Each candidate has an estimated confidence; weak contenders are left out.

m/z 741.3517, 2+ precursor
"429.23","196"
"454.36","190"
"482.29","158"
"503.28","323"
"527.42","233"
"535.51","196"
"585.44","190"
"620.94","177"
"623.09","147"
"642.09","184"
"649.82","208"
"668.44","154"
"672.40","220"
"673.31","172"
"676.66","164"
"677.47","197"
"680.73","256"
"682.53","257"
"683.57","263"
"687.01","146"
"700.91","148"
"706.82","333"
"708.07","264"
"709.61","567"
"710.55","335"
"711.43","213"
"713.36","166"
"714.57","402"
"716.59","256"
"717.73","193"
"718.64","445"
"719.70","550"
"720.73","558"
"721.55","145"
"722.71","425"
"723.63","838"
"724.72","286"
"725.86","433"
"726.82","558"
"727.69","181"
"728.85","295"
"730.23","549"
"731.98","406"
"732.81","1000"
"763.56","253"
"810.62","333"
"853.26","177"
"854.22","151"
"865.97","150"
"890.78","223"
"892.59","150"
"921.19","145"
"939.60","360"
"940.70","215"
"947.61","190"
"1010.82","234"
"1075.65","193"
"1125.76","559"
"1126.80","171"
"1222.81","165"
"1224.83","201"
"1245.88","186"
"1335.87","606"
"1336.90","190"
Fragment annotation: b_5-18 (454.36), y_4 (535.51), b_7 (672.40), y_11^2 (677.47), y_5 (682.53), precursor-18^2 (732.81), y_6 (810.62), y_7 (939.60), y_7+i (940.70), b_9 (947.61), y_8 (1010.82), b_10 (1075.65), y_9 (1125.76), y_9+i (1126.80), b_11 (1222.81), y_10 (1224.83), b_12 (1335.87), b_12+i (1336.90)
Interpretation: GAEVDAEQM[+15.9949]QFLK
How sure: 99%
Mods: oxidation on M9 | Elemental formula: C63H100N16O23S | Share of listed intensity explained: 30% | Bond coverage: 11 of 12 | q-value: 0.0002

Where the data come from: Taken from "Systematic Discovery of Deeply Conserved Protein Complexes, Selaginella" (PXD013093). Source organism: Selaginella moellendorffii. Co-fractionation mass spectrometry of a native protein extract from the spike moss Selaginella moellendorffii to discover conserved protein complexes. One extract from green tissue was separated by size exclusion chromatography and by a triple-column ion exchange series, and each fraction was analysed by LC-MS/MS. Experimental condition: run type: fraction series; material: green tissue; extract: native protein extract, size exclusion chromatography; fraction: SEC fraction 05. Digestion protease: trypsin. Run on Orbitrap Fusion Lumos. Fragments were measured at unit resolution, so match them within 0.5 m/z.